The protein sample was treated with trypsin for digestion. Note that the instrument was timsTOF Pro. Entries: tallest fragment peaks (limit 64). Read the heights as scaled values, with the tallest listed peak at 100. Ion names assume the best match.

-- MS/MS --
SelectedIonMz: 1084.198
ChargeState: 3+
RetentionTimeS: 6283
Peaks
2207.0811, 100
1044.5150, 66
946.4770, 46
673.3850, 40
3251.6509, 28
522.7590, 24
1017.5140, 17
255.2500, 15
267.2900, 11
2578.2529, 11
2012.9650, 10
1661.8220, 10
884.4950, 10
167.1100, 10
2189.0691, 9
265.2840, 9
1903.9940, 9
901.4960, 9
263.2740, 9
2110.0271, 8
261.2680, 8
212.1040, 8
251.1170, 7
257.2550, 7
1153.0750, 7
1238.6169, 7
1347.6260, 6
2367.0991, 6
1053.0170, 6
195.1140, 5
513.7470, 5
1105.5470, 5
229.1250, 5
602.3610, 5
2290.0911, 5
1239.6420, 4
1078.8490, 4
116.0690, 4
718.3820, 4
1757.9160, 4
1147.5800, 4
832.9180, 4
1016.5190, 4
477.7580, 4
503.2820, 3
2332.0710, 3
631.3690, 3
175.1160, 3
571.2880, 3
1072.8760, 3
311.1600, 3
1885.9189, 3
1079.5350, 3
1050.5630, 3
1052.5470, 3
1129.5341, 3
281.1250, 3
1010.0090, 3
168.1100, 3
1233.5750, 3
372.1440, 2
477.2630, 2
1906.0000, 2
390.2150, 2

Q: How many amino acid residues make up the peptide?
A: Number of residues: 27.

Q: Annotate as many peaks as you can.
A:
mz,ion
175.1160,y1
390.2150,y3
718.3820,y6
946.4770,y8
1017.5140,y9
1233.5750,y11
1347.6260,y12
2012.9650,y18
2110.0271,y19
2207.0811,y20
2367.0991,y21
673.3850,b4
884.4950,b6
1044.5150,b7
1238.6169,b9
1661.8220,b13
1129.5341,y10-NH3
2189.0691,y20-H2O
1885.9189,b15-H2O
1016.5190,a7
195.1140,int(PP)
212.1040,int(PN)

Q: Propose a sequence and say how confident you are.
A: (+304.21)-PAEAPNC(+57.02)PPPPQTLENSEAPMSQLQSR
Match confidence: confident

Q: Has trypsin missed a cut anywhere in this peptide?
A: None were missed.

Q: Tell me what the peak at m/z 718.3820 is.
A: The peak at m/z 718.3820 is assigned to y6, which represents the last 6 residues (SQLQSR), charge 1+.